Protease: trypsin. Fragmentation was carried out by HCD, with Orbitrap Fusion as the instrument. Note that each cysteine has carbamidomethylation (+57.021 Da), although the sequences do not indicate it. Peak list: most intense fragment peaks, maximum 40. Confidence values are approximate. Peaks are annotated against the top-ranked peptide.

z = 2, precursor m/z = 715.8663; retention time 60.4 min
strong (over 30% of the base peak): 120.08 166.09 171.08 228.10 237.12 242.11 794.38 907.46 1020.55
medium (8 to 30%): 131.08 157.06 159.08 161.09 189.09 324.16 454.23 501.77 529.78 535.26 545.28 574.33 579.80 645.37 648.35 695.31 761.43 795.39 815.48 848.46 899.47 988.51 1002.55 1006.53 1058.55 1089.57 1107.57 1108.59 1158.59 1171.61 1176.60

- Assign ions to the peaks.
  166.09 y1 | 237.12 y2 | 324.16 y3 | 1171.61 y11 | 189.09 b2 | 695.31 b7 | 794.38 b8 | 907.46 b9 | 454.23 b9^2+ | 1020.55 b10 | 1107.57 b11 | 171.08 b2-H2O | 242.11 b3-H2O | 501.77 b10-H2O^2+ | 1089.57 b11-H2O | 545.28 b11-H2O^2+ | 1176.60 b12-H2O | 161.09 a2 | 131.08 int SA-CO | 159.08 int SA | 535.26 int PNSHV | 648.35 int PNSHVL | 120.08 Imm-F

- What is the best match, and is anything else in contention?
  TSAPNSHVLLSSAF
Chance of being right: 99%

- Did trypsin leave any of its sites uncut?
  Zero missed sites.

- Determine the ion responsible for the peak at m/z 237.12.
  The ion observed at m/z 237.12 is y2. It represents the last 2 residues (AF), charge 1+.

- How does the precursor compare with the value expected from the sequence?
  Calculated m/z: 715.8673; error: -1.5 ppm.

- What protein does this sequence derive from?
  Eosinophil peroxidase (Epx, D3ZSY4), residues 491 to 504.